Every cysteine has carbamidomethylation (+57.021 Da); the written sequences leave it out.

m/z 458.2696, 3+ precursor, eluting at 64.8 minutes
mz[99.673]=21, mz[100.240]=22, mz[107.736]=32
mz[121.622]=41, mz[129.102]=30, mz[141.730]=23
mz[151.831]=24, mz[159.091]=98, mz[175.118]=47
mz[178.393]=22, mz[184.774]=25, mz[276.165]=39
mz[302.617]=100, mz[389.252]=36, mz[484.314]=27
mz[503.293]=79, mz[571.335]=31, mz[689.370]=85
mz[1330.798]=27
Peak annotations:
* 175.118 = y1
* 276.165 = y2
* 389.252 = y3
* 503.293 = y4
* 689.370 = y5
* 159.091 = imm(W)
Shortlist:
- DKTLIIWNLTR [high]
Molecular formula: C63H105N17O17; Calculated mass: 1371.7874 Da; Intensity explained: 47%; Cleavages seen: 5 of 10; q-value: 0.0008; Protein match: Uncharacterized protein (ASPBRDRAFT_39823, A0A1L9USF9); Protein positions: 37-47; Measured neutral mass: 1371.787 Da; Residues whose order the peaks leave open: D1-I6

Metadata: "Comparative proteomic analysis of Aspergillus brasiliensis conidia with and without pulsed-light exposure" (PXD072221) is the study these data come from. The material is from Aspergillus brasiliensis CBS 101740. Recorded for this sample: strain: CBS 101740; material: conidia; treatment: pulsed light; dose: 1.24 J/cm2. For digestion, trypsin was used. Spectrometer: Q Exactive HF.